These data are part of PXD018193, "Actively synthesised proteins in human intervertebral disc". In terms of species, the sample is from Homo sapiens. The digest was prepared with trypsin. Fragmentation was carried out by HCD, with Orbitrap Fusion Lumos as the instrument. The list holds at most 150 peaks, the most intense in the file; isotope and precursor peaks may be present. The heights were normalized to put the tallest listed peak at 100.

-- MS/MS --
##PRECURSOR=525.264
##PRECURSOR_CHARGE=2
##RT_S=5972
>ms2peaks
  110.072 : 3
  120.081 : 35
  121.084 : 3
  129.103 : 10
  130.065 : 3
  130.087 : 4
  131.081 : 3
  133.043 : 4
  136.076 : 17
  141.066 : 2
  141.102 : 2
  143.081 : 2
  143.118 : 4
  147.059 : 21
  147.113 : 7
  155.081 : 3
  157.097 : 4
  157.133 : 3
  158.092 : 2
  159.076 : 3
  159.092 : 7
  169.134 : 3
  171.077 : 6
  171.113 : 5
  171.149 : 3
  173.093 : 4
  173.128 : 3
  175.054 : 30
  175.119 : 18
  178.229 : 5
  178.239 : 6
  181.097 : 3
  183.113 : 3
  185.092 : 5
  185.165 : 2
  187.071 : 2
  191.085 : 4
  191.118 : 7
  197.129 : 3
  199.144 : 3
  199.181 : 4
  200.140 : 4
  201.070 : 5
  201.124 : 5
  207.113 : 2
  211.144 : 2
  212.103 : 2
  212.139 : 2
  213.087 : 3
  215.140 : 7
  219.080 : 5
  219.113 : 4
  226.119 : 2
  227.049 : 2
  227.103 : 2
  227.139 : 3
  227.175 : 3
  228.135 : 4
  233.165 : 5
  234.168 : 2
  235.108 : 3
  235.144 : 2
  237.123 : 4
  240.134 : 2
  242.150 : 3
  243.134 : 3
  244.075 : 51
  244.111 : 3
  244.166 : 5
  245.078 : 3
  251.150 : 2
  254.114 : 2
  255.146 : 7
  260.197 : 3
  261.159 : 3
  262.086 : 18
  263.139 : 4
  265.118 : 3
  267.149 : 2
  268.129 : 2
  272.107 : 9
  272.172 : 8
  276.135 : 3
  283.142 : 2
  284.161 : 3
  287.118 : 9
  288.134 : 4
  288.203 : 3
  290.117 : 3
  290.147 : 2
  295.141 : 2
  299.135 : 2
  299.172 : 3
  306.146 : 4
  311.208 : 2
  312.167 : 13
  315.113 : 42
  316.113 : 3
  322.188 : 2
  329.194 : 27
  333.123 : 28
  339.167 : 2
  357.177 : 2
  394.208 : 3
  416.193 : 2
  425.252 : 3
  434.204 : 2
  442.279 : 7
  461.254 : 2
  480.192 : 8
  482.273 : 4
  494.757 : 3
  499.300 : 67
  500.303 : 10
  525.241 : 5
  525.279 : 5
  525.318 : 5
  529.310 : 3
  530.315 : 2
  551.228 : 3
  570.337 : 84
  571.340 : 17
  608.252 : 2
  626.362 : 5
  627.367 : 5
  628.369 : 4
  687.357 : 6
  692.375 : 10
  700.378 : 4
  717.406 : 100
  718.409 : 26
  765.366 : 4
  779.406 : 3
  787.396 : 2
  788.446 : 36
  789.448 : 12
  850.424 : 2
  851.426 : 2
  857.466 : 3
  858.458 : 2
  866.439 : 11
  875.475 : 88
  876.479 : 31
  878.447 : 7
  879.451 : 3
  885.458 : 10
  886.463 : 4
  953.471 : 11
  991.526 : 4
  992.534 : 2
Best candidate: (carb)-MSAFAGLGPR [0.90]
Modifications: carbamylation on the N-terminus
Calculated monoisotopic mass: 1048.5124 Da
Share of listed intensity explained: 68%
Cleavages seen: 9 of 9
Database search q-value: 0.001
Protein match: Collagen alpha-1(II) chain (COL2A1, P02458)
Location: 1220-1229
Neutral mass: 1048.513 Da
Peak assignments: 175.119 y1 +R, 272.172 y2 +P, 329.194 y3 +G, 442.279 y4 +L, 499.300 y5 +G, 570.337 y6 +A, 717.406 y7 +F, 788.446 y8 +A, 875.475 y9 +S, 175.054 b1 +(carb)-M, 262.086 b2 +S, 333.123 b3 +A, 480.192 b4 +F, 551.228 b5 +A, 608.252 b6 +G, 158.092 y1-17, 255.146 y2-17, 312.167 y3-17, 425.252 y4-17, 482.273 y5-17, 700.378 y7-17, 857.466 y9-18, 244.075 b2-18, 315.113 b3-18, 147.059 a1, 131.081 internal-SA-28, 141.066 internal-SA-18, 143.118 internal-GL-28, 155.081 internal-GP, 159.076 internal-SA, 171.113 internal-GL, 191.118 internal-AF-28, 219.113 internal-AF, 228.135 internal-GLG, 242.150 internal-AGL, 276.135 internal-FAG, 288.134 internal-SAF-18, 299.172 internal-AGLG, 306.146 internal-SAF, 120.081 Imm-F, 121.084 Imm-F isotope, 245.078 b2-18 isotope, 316.113 b3-18 isotope, 500.303 y5 isotope, 571.340 y6 isotope, 718.409 y7 isotope, 789.448 y8 isotope, 876.479 y9 isotope